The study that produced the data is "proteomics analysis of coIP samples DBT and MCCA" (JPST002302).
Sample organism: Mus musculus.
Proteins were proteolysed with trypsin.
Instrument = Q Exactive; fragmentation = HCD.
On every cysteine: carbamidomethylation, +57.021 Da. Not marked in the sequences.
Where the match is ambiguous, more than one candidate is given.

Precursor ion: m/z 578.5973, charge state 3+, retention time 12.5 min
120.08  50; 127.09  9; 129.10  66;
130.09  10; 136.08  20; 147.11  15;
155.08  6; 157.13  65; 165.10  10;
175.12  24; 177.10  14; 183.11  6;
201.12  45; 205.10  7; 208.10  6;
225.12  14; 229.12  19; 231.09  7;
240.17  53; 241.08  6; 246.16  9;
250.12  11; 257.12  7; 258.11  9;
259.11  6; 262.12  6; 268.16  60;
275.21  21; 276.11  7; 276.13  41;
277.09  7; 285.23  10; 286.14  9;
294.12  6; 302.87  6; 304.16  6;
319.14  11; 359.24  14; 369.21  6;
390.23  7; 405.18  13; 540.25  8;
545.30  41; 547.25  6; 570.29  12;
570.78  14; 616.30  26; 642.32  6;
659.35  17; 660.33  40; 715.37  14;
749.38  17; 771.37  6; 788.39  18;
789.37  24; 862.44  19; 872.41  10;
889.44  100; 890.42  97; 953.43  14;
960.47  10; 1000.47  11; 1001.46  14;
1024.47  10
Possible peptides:
#1 VEGFNYAGM(ox)GNSTN(deam)KK - 0.90
#2 VEGFNYAGM(ox)GN(deam)STNKK - 0.05
Mods: oxidation on M9 and deamidation on N14; Formula: C73H112N20O27S; Explained intensity: 33%; Taxon: Mus musculus; Measured neutral mass: 1732.770 Da
Peaks accounted for for the first candidate:
120.08  50 [imm F]; 127.09  9 [?]; 129.10  66 [y1-H2O+];
130.09  10 [y1-NH3+]; 136.08  20 [imm Y]; 147.11  15 [y1+];
155.08  6 [?]; 157.13  65 [?]; 165.10  10 [?];
175.12  24 [?]; 177.10  14 [?]; 183.11  6 [?];
201.12  45 [a2+]; 205.10  7 [?]; 208.10  6 [?];
225.12  14 [?]; 229.12  19 [b2+]; 231.09  7 [?];
240.17  53 [?]; 241.08  6 [?]; 246.16  9 [?];
250.12  11 [?]; 257.12  7 [?]; 258.11  9 [?];
259.11  6 [?]; 262.12  6 [?]; 268.16  60 [?];
275.21  21 [y2+]; 276.11  7 [?]; 276.13  41 [?];
277.09  7 [?]; 285.23  10 [?]; 286.14  9 [b3+];
294.12  6 [?]; 302.87  6 [?]; 304.16  6 [?];
319.14  11 [?]; 359.24  14 [?]; 369.21  6 [?];
390.23  7 [y3+]; 405.18  13 [?]; 540.25  8 [?];
545.30  41 [?]; 547.25  6 [b5+]; 570.29  12 [?];
570.78  14 [?]; 616.30  26 [?]; 642.32  6 [?];
659.35  17 [?]; 660.33  40 [?]; 715.37  14 [?];
749.38  17 [y7+]; 771.37  6 [?]; 788.39  18 [?];
789.37  24 [?]; 862.44  19 [?]; 872.41  10 [?];
889.44  100 [y9-CH4SO+]; 890.42  97 [?]; 953.43  14 [y9+];
960.47  10 [y10-CH4SO+]; 1000.47  11 [?]; 1001.46  14 [?];
1024.47  10 [y10+]